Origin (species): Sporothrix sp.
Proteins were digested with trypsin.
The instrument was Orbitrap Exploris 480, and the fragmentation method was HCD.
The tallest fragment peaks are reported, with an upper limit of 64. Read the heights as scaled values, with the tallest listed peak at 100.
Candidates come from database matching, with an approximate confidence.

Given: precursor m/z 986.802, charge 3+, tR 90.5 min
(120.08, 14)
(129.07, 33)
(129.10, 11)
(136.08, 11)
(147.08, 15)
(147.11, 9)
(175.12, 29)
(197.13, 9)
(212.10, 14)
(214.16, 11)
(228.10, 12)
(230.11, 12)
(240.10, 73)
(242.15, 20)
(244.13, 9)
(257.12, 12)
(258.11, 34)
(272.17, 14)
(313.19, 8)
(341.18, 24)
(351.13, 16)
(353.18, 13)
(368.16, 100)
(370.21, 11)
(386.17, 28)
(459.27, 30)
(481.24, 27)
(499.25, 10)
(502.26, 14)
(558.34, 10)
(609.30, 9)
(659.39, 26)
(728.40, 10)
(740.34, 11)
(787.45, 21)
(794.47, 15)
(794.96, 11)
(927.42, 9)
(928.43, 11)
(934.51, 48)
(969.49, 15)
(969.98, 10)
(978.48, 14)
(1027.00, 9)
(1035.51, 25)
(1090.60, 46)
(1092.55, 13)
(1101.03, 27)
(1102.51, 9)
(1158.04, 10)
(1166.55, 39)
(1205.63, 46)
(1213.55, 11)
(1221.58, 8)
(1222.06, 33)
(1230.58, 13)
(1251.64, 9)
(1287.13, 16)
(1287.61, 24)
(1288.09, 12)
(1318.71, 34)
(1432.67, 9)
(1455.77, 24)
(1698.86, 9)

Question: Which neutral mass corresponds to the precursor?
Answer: Mass (neutral) 2957.384 Da, computed as (m/z − 1.00728) × 3.

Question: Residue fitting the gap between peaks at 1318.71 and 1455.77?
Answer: Between the peaks lies a gap of 137.06, matching histidine (H), for which the residue mass is 137.06.

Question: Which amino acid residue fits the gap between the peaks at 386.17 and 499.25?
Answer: The gap is 113.08, which matches leucine or isoleucine (L/I), residue mass 113.08.

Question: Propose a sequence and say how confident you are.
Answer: EQQLQMMNEQDQHLDGVFQTVGNLR [almost certain, 99%]

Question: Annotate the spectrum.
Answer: 175.12 [y1], 459.27 [y4], 558.34 [y5], 659.39 [y6], 787.45 [y7], 934.51 [y8], 1090.60 [y10], 1205.63 [y11], 1318.71 [y12], 1455.77 [y13], 728.40 [y13(2+)], 1698.86 [y15], 978.48 [y17(2+)], 1035.51 [y18(2+)], 1101.03 [y19(2+)], 1166.55 [y20(2+)], 1230.58 [y21(2+)], 1287.13 [y22(2+)], 258.11 [b2], 386.17 [b3], 499.25 [b4], 969.49 [y17-H2O(2+)], 969.98 [y17-NH3(2+)], 1027.00 [y18-NH3(2+)], 1158.04 [y20-NH3(2+)], 1221.58 [y21-H2O(2+)], 1222.06 [y21-NH3(2+)], 240.10 [b2-H2O], 368.16 [b3-H2O], 481.24 [b4-H2O], 609.30 [b5-H2O], 740.34 [b6-H2O], 230.11 [a2], 214.16 [QL-CO internal], 242.15 [QL internal], 257.12 [QQ internal], 370.21 [QQL internal], 120.08 [imm(F)]